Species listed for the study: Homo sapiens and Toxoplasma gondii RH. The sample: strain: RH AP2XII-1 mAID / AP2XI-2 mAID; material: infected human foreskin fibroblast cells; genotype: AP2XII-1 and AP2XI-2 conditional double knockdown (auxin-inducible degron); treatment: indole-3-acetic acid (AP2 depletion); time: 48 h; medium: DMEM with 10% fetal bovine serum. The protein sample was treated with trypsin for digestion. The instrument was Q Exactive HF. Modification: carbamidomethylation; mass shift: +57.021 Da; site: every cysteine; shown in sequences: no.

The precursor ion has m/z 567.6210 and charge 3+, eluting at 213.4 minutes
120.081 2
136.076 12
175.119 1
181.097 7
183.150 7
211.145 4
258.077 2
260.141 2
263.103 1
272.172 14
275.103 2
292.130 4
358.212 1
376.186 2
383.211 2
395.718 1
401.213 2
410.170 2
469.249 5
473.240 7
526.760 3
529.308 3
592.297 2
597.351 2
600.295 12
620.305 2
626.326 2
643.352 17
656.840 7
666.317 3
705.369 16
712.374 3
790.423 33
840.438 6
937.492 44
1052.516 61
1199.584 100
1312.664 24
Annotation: 175.119 (y1 +R), 272.172 (y2 +P), 401.213 (y3 +E), 529.308 (y4 +K), 643.352 (y5 +N), 790.423 (y6 +F), 395.718 (y6++), 937.492 (y7 +F), 469.249 (y7++), 1052.516 (y8 +D), 526.760 (y8++), 1199.584 (y9 +F), 600.295 (y9++), 1312.664 (y10 +L), 656.840 (y10++), 705.369 (y11++ +P), 292.130 (b2 +YQ), 626.326 (y5-NH3), 275.103 (b2-NH3), 183.150 (internal-PL-CO), 211.145 (internal-PL), 263.103 (internal-FD), 358.212 (internal-PLF), 376.186 (internal-LFD), 410.170 (internal-FDF), 473.240 (internal-PLFD), 620.305 (internal-PLFDF), 120.081 (Imm-F), 136.076 (Imm-Y)
Best hit: YQPLFDFFNKEPR
Chance of being right: 0.99
Mods: none; Precursor mass error: +3.1 ppm; Intensity explained: 93%; Cleavages seen: 11 of 12; Neutral mass: 1699.841 Da